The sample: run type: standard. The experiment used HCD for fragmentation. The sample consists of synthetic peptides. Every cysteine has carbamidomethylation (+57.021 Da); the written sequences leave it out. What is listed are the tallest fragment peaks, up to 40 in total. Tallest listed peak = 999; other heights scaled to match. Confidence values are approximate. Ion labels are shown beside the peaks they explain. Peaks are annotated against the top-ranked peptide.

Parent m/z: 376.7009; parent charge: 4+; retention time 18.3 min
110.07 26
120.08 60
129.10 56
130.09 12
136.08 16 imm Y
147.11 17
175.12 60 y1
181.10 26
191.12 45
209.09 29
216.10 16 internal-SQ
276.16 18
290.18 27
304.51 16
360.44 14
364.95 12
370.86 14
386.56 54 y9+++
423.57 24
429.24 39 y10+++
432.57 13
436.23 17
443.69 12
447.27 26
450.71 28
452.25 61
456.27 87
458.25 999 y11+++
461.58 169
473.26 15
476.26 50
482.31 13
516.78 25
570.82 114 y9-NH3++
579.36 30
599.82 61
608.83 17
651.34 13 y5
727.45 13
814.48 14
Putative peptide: MSQPRPRYVVDR - 0.85; else another sequence or form - 0.15
PTMs: none; Elemental formula: C64H106N22O18S; Monoisotopic mass: 1502.7776 Da; Bond coverage: 5 of 11; Precursor neutral mass: 1502.774 Da; Stretches of unproven order: P4-R7, Y8-D11